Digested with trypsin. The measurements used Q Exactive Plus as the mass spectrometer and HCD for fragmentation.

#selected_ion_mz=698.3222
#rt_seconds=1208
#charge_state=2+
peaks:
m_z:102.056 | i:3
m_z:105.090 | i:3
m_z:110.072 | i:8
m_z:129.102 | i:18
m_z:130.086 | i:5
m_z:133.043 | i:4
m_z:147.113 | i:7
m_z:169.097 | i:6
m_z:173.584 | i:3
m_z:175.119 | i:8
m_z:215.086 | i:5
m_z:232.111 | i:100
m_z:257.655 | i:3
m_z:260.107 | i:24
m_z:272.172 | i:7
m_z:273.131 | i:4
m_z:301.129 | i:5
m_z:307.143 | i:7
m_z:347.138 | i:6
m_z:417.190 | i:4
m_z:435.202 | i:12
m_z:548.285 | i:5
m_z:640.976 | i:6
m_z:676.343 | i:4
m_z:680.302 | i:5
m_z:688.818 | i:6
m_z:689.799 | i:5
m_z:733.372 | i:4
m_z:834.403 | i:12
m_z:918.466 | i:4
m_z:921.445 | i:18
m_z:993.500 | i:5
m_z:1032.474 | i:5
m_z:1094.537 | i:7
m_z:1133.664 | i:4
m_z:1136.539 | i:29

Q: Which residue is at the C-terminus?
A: Lysine, written K.

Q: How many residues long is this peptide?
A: A total of 12 residues.

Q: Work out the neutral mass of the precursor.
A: The expression (m/z − 1.00728) × 2 evaluates to 1394.630 Da.

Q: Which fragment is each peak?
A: 147.113 -> y1, 307.143 -> y2, 435.202 -> y3, 548.285 -> y4, 676.343 -> y5, 733.372 -> y6, 921.445 -> y8, 1136.539 -> y10, 260.107 -> b2, 347.138 -> b3, 129.102 -> y1-H2O, 130.086 -> y1-NH3, 417.190 -> y3-H2O, 1032.474 -> y9-NH3, 133.043 -> a1, 232.111 -> a2

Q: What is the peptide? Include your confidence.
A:
* C[Carbamidomethyl]VSQSTGQIQC[Carbamidomethyl]K (99%)

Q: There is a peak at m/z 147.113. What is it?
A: The signal at m/z 147.113 is annotated y1: the last residue (K), charge 1+.

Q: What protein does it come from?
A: Claudin-1 (CLDN1, O95832), residues 54 to 65.